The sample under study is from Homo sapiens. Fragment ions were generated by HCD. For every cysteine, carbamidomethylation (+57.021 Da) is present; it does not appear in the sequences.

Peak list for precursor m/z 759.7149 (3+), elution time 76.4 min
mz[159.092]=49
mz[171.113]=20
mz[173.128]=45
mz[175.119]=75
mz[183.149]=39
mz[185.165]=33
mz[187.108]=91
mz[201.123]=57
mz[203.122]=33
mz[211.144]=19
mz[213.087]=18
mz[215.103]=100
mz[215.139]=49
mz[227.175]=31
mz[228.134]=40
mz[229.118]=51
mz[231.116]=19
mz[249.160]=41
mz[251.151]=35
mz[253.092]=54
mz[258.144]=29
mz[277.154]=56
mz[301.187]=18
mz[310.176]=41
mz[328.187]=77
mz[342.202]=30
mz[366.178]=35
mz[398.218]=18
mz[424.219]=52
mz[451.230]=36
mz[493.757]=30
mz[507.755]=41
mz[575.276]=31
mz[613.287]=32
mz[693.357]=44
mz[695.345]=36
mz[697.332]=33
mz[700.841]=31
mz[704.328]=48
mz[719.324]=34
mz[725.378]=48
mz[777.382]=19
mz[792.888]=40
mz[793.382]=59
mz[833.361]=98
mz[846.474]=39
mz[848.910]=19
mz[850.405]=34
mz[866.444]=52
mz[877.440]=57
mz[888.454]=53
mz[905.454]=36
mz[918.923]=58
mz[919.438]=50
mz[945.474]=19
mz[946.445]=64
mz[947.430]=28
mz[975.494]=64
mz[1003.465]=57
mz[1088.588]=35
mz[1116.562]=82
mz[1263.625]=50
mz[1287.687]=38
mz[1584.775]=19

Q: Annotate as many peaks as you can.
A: a2+ at 187.108; b2+ at 215.103; y2+ at 310.176; b3+ at 328.187; int IHD at 366.178; int HFL at 398.218; y3+ at 424.219; b9++ at 507.755; b6+ at 693.357; b12++ at 695.345; int PSHFLN[Deamidated] at 697.332; y11++ at 700.841; y6+ at 725.378; y13++ at 792.888; y14++ at 850.405; b8+ at 877.440; y7+ at 888.454; y15++ at 918.923; y8+ at 1003.465; y9+ at 1116.562; y10+ at 1263.625; y13+ at 1584.775

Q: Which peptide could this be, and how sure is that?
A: DVLIHDPSHFLN[Deamidated]YSTINYK, fairly confident